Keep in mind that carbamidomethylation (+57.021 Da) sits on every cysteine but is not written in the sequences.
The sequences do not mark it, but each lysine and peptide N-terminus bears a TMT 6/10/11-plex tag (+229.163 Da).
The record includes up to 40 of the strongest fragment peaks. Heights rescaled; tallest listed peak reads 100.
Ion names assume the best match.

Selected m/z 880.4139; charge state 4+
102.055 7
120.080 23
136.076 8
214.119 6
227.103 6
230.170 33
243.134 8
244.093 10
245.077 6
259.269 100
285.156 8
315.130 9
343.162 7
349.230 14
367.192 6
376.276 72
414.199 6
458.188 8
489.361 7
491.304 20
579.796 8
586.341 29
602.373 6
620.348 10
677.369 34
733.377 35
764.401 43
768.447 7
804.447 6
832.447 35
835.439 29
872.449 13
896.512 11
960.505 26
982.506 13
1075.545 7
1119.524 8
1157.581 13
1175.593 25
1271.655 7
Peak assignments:
y1 +K	376.28
y2 +D	491.30
y3 +E	620.35
y4 +G	677.37
y5 +S	764.40
y6 +A	835.44
y7 +F	982.51
b3 +LQD	586.34
b4 +M[Oxidation]	733.38
b5 +V	832.45
b6 +Q	960.51
b8 +NT	1175.59
b5-64	768.45
b6-64	896.51
b8-18	1157.58
b9-17	1271.66
a5	804.45
internal-IE	243.13
internal-QD	244.09
internal-ED	245.08
Imm-E	102.06
Imm-F	120.08
tag ion	230.17
Sequence: LQDM[Oxidation]VQNTIENIEEAEASM[Oxidation]EFASGEDK
Certainty: 90%
Could also be: -
Modified residues: oxidation on M4 and oxidation on M19; Precursor error: -6.2 ppm; Explained intensity: 69%; Cleavages seen: 12 of 26; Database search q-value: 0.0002; Protein: Small, acid-soluble spore protein Tlp (tlp, Q45060); Residues: 23-49; Organism: Bacillus subtilis; Residues whose order the peaks leave open: L1-D3, N7-T8, I9-E20

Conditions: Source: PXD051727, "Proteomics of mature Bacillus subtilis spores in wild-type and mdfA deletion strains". The sample is from Bacillus subtilis PY79. Conditions of this sample: strain: PY79; material: mature spores; extract: high pH reversed-phase peptide fraction; fraction: 1. Proteolytic enzyme: trypsin. For these measurements the instrument was Orbitrap Fusion.